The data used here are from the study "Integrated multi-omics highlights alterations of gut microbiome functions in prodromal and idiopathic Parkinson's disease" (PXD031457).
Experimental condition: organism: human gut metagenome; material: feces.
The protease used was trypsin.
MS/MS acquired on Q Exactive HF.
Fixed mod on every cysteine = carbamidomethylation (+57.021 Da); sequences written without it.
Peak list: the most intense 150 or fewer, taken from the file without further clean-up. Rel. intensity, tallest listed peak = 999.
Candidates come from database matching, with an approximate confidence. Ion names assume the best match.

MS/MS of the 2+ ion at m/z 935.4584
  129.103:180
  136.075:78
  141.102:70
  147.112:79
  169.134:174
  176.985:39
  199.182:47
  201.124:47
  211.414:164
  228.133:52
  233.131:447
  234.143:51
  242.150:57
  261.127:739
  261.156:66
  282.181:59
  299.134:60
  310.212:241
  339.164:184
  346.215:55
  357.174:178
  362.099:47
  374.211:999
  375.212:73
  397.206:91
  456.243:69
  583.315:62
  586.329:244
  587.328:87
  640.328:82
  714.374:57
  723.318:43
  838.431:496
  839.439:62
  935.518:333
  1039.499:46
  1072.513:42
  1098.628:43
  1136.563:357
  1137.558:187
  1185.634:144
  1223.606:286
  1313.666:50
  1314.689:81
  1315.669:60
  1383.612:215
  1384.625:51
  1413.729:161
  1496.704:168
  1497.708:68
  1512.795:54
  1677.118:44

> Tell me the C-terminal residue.
The residue is lysine (K).

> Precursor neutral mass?
Subtract 1.00728 from the m/z and multiply the result by 2: 1868.902 Da.

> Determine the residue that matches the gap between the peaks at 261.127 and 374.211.
The gap amounts to 113.084; the matching residue is leucine or isoleucine (L/I) at residue mass 113.084.

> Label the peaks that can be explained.
147.112 is y1; 234.143 is y2; 397.206 is y3; 583.315 is y5; 640.328 is y6; 838.431 is y8; 1039.499 is y10; 1136.563 is y11; 1223.606 is y12; 1383.612 is y13; 1496.704 is y14; 261.127 is b2; 374.211 is b3; 129.103 is y1-H2O; 310.212 is b3-CH4SO; 233.131 is a2; 346.215 is a3; 299.134 is int(PSN); 136.075 is imm Y; 375.212 is b3 isotope; 839.439 is y8 isotope; 1137.558 is y11 isotope; 1384.625 is y13 isotope; 1497.708 is y14 isotope

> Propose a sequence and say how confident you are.
- M[Oxidation]LILCSPSNPTGSVYSK (near certain)

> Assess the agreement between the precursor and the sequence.
m/z calculated: 935.4579. Resulting error: +0.5 ppm.

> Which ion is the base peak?
m/z 374.211 is b3: the first 3 residues (MLI), charge 1+.

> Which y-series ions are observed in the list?
y1, y2, y3, y5, y6, y8, y10, y11, y12, y13 and y14.